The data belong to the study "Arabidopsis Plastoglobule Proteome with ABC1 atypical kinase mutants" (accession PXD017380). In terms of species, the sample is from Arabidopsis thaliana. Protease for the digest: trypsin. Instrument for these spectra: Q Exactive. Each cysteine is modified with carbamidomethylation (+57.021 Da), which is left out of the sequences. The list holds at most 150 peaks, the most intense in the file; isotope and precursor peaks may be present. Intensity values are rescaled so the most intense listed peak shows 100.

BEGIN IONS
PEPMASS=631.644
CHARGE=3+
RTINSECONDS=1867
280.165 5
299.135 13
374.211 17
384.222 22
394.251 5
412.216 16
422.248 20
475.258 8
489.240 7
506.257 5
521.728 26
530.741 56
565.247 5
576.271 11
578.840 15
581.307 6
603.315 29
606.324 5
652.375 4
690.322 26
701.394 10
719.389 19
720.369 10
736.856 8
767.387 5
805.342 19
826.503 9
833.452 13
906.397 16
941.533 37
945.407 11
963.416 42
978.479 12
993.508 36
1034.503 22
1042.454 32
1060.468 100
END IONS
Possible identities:
#1 GGPPLPSGGLPGTDNSDQAR: almost certain
Monoisotopic mass: 1891.9024 Da
Explained intensity: 63%
Bonds covered: 11 of 19
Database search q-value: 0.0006
Precursor neutral mass: 1891.910 Da
Order taken from the database: G1-L5, P6-S7, Q18-R20
Assignments: 374.211 (y3), 489.240 (y4), 576.271 (y5), 690.322 (y6), 805.342 (y7), 906.397 (y8), 963.416 (y9), 1060.468 (y10), 530.741 (y10²⁺), 422.248 (b5), 606.324 (b7), 720.369 (b9), 833.452 (b10), 945.407 (y9-H2O), 1042.454 (y10-H2O), 521.728 (y10-H2O²⁺), 299.135 (internal-PSGG), 412.216 (internal-PSGGL)